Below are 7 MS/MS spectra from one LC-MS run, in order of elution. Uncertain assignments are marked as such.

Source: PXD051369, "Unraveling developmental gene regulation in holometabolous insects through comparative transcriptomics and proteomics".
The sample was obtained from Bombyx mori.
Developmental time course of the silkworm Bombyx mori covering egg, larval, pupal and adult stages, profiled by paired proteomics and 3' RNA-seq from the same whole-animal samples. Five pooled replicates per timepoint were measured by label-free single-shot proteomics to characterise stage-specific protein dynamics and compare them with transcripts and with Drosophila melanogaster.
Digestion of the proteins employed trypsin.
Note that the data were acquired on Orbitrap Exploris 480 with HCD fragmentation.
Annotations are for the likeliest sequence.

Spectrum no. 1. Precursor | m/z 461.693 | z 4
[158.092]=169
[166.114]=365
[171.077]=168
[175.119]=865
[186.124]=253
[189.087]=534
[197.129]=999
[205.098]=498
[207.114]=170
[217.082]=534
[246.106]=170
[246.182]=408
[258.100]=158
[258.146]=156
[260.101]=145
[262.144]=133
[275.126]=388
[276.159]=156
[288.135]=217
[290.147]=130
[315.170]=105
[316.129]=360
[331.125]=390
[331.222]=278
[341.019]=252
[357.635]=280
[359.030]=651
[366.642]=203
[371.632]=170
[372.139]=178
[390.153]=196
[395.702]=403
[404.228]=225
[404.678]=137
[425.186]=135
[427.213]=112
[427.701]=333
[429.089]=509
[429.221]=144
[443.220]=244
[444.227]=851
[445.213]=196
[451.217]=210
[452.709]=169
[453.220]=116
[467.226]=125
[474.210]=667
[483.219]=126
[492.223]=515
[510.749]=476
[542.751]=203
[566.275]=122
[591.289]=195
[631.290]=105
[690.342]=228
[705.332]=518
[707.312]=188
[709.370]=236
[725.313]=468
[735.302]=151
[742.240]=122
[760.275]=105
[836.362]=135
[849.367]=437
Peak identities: 175.119 y1 +R | 331.222 y2 +R | 166.114 y2(2+) | 427.701 y6(2+) | 492.223 y7(2+) +E | 542.751 y8(2+) +T | 275.126 b2 +HH | 390.153 b3 +D | 260.101 b4(2+) +E | 158.092 y1-17 | 429.221 y3-17 | 395.702 y6-64(2+) | 483.219 y7-18(2+) | 510.749 y8-64(2+) | 372.139 b3-18 | 371.632 b7-18(2+)
Interpretation: HHDED[Dehydrated]GSTENFM[Oxidation]DRR, possible, 45% / HHDEDGS[Dehydrated]TENFM[Oxidation]DRR, unlikely, 20% / HHDE[Dehydrated]DGSTENFM[Oxidation]DRR, unlikely, 10% / HHD[Dehydrated]EDGSTENFM[Oxidation]DRR, unlikely, 5%
The peaks do not settle the modification site.

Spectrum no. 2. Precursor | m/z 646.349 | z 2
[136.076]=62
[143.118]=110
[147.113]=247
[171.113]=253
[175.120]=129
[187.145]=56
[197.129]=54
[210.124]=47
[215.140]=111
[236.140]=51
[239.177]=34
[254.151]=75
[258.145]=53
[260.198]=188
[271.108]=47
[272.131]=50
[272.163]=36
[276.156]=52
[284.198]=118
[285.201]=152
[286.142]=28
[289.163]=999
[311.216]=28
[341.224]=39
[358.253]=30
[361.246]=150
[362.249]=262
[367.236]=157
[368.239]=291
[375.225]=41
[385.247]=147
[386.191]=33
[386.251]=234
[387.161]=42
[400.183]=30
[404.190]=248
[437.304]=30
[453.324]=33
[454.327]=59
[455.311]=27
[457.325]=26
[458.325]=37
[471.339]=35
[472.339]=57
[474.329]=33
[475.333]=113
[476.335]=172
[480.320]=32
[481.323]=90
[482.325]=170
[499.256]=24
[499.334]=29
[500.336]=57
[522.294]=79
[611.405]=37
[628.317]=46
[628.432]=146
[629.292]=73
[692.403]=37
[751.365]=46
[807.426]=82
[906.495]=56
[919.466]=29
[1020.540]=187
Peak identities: 147.113 y1 +K | 276.156 y2 +E | 375.225 y3 +V | 522.294 y4 +F | 692.403 y6 +AV | 807.426 y7 +D | 906.495 y8 +V | 1020.540 y9 +N | 272.163 b2 +[Acetyl]-TK | 258.145 y2-18 | 254.151 b2-18
Interpretation: [Acetyl]-TKNVDAVFVEK, unlikely, 35%

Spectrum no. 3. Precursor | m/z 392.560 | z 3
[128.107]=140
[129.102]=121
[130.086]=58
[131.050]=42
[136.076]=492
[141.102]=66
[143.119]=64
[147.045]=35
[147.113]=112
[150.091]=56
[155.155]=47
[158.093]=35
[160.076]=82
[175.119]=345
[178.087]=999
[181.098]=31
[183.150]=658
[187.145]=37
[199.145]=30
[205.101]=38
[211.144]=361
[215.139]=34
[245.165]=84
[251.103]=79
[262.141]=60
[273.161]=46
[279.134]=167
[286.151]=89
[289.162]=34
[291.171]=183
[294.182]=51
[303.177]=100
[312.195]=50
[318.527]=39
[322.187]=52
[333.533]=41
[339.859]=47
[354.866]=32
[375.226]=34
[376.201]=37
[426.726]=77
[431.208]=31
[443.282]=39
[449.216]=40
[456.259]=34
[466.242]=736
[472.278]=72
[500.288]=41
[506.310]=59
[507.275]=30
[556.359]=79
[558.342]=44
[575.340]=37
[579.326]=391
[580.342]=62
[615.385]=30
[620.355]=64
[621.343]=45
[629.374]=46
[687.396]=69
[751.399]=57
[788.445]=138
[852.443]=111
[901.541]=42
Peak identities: 175.119 y1 +R | 507.275 y3 +M[Oxidation]K[Carbamidomethyl] | 620.355 y4 +L | 751.399 y5 +M | 376.201 y5(2+) | 852.443 y6 +T | 426.726 y6(2+) | 354.866 y8(3+) +PL | 211.144 b2 +IP | 158.093 y1-17 | 556.359 y4-64 | 687.396 y5-64 | 788.445 y6-64 | 183.150 a2
Interpretation: IPLTMLM[Oxidation]K[Carbamidomethyl]R, likely, 75%

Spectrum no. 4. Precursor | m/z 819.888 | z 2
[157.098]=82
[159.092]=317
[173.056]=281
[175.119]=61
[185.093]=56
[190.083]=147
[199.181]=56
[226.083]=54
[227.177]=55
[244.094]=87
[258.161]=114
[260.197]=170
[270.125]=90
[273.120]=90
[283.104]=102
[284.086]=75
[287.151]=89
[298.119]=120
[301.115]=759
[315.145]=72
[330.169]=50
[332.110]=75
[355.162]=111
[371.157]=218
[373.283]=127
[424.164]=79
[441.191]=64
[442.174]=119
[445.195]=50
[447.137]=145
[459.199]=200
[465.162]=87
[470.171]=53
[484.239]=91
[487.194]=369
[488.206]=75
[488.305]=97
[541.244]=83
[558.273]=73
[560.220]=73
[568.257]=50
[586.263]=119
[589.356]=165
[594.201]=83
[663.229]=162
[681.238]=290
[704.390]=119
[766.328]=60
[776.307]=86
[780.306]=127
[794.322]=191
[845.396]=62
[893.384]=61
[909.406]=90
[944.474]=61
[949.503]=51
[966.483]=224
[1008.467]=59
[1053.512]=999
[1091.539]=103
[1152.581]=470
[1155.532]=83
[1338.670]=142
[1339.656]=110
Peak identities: 175.119 y1 +R | 909.406 y7 | 1008.467 y8 +V | 1155.532 y9 +F | 185.093 b2 +[Acetyl]-AA | 371.157 b4 +EG | 484.239 b5 +L | 845.396 y7-64 | 944.474 y8-64 | 1091.539 y9-64 | 157.098 a2
Interpretation: [Acetyl]-AAEGLFVTIDEM[Oxidation]ER, unlikely, 35%

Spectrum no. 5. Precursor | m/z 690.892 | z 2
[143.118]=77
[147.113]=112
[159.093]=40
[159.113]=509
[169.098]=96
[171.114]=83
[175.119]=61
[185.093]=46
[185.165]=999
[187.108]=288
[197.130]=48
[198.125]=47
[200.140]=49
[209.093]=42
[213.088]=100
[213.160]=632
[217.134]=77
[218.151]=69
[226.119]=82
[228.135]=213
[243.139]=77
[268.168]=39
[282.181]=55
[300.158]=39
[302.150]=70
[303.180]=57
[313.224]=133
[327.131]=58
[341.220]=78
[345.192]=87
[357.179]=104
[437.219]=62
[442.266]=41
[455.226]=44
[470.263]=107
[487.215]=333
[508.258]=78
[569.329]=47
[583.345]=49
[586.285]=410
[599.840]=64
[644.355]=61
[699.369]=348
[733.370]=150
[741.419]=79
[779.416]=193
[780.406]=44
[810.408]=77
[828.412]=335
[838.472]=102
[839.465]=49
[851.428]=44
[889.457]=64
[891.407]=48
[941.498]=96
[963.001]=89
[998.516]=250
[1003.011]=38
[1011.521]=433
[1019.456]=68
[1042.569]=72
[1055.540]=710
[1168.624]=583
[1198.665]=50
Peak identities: 147.113 y1 +K | 218.151 y2 +A | 487.215 y5 +GD[Dehydrated]D | 586.285 y6 +V | 699.369 y7 +I | 828.412 y8 +E | 941.498 y9 +L | 998.516 y10 +G | 1055.540 y11 +G | 1168.624 y12 +L | 213.160 b2 +LV | 200.140 y2-18 | 810.408 y8-18 | 185.165 a2 | 143.118 int. LG-28 | 171.114 int. LG | 228.135 int. LGG | 300.158 int. GLE | 341.220 int. LGGL | 357.179 int. GGLE
Interpretation: LVLGGLEIVGD[Dehydrated]DAK, possible, 50% / LVLGGLEIVGDD[Dehydrated]AK, possible, 40%
The peaks do not settle the modification site.

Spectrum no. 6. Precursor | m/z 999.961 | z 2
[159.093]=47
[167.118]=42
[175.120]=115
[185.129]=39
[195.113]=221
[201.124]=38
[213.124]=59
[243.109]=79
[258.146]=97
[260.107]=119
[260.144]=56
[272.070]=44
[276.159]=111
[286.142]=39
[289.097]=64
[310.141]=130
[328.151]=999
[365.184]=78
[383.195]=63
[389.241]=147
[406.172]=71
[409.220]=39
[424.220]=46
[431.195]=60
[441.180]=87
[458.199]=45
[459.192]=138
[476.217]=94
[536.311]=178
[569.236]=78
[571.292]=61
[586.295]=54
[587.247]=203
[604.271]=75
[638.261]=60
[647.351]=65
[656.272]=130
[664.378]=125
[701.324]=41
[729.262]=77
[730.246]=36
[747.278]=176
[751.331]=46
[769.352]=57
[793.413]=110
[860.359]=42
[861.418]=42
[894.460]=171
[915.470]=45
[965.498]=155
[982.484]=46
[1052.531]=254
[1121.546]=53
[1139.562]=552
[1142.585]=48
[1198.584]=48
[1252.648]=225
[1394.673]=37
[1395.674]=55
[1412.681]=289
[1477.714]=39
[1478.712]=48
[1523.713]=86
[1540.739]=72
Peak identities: 276.159 y2 +EK | 389.241 y3 +L | 536.311 y4 +F | 793.413 y6 +EQ | 894.460 y7 +T | 965.498 y8 +A | 1052.531 y9 +S | 1139.562 y10 +S | 1252.648 y11 +L | 1412.681 y12 +C[Carbamidomethyl] | 1540.739 y13 +Q | 213.124 b2 +[Acetyl]-LG | 328.151 b3 +D | 459.192 b4 +M | 587.247 b5 +Q | 747.278 b6 +C[Carbamidomethyl] | 258.146 y2-18 | 1121.546 y10-18 | 1394.673 y12-18 | 1523.713 y13-17 | 195.113 b2-18 | 310.141 b3-18 | 441.180 b4-18 | 569.236 b5-18 | 185.129 a2 | 431.195 a4 | 201.124 int. LS | 260.107 int. MQ | 289.097 int. QC[Carbamidomethyl] | 1395.674 y12-18+i
Interpretation: [Acetyl]-LGDMQC[Carbamidomethyl]LSSATEQFLEK, likely, 80%

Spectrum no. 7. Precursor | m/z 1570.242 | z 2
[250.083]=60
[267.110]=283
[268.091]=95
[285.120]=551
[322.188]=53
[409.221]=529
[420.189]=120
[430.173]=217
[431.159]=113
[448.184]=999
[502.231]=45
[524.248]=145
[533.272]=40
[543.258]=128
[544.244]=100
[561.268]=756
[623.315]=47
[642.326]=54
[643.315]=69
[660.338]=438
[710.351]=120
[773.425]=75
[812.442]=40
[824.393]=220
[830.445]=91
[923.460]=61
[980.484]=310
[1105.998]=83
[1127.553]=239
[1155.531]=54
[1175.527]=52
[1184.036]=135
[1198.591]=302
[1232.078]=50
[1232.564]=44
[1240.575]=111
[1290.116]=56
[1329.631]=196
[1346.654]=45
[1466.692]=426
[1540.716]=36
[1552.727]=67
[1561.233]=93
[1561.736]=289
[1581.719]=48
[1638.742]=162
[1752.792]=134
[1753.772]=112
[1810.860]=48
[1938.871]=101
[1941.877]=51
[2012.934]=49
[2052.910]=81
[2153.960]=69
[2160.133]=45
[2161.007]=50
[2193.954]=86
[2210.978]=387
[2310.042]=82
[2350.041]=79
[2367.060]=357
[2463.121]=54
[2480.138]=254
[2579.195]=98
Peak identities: 322.188 y2 +FR | 409.221 y3 +S | 524.248 y4 +D | 623.315 y5 +V | 710.351 y6 +S | 824.393 y7 +N | 923.460 y8 +V | 980.484 y9 +G | 1127.553 y10 +F | 1198.591 y11 +A | 1329.631 y12 +M | 1466.692 y13 +H | 1581.719 y14 +D | 1638.742 y15 +G | 1752.792 y16 +N | 1938.871 y17 +W | 2052.910 y18 +N | 2153.960 y19 +T | 2210.978 y20 +G | 1105.998 y20(2+) | 2310.042 y21 +V | 1155.531 y21(2+) | 2367.060 y22 +G | 1184.036 y22(2+) | 2480.138 y23 +L | 1240.575 y23(2+) | 1290.116 y24(2+) +V | 1346.654 y25(2+) +L | 285.120 b2 +[Acetyl]-NQ | 448.184 b3 +Y | 561.268 b4 +L | 660.338 b5 +V | 773.425 b6 +L | 830.445 b7 +G | 1810.860 b16 | 2012.934 b18 +MA | 2193.954 y20-17 | 2350.041 y22-17 | 1175.527 y22-17(2+) | 2463.121 y23-17 | 267.110 b2-18 | 268.091 b2-17 | 430.173 b3-18 | 431.159 b3-17 | 543.258 b4-18 | 544.244 b4-17 | 642.326 b5-18 | 643.315 b5-17 | 420.189 a3 | 533.272 a4 | 1561.233 parent-18(2+) | 1561.736 parent-17(2+)
Interpretation: [Acetyl]-NQYLVLGVGTNWNGDHMAFGVNSVDSFR, likely, 65%